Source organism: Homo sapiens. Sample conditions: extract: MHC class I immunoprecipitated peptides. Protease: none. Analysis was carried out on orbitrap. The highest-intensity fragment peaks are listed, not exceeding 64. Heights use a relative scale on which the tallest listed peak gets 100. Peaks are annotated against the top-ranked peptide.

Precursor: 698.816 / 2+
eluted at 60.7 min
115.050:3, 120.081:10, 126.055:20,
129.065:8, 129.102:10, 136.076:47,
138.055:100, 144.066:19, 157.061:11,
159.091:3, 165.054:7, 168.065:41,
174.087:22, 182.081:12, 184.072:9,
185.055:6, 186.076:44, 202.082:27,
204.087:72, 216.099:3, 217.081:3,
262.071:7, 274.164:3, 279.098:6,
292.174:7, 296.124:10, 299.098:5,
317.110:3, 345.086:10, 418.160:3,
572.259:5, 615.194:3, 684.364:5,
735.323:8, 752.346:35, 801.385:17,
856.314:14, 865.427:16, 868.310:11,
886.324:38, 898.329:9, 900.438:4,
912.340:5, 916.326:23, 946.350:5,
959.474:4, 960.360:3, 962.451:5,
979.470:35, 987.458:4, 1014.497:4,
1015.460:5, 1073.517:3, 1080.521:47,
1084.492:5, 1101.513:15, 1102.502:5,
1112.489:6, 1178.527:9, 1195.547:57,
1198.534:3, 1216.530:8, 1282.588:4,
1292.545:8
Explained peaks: 182.08 is y1+ +Y; 296.12 is y2+ +N; 752.35 is y5+ +RWN; 865.43 is y6+ +I; 979.47 is y7+ +N; 1080.52 is y8+ +T; 1195.55 is y9+ +D; 1282.59 is y10+ +S; 202.08 is b2+ +NS; 317.11 is b3+ +D; 418.16 is b4+ +T; 801.39 is b7+ +NIR; 987.46 is b8+ +W; 1101.51 is b9+ +N; 279.10 is y2-NH3+; 735.32 is y5-NH3+; 962.45 is y7-NH3+; 1178.53 is y9-NH3+; 184.07 is b2-H2O+; 185.06 is b2-NH3+; 299.10 is b3-H2O+; 1084.49 is b9-NH3+; 1198.53 is b10-NH3+; 174.09 is a2+; 959.47 is a8+; 1073.52 is a9+; 216.10 is int(TN); 217.08 is int(DT); 136.08 is Y immonium; 159.09 is W immonium
Proposed peptides:
1. NSDTNIRWNNY (0.99)
Calculated monoisotopic mass: 1395.6167 Da
Intensity explained: 45%
Backbone bonds with an ion: 10 of 10
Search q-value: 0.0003
Species: Homo sapiens
Residues whose order the peaks leave open: none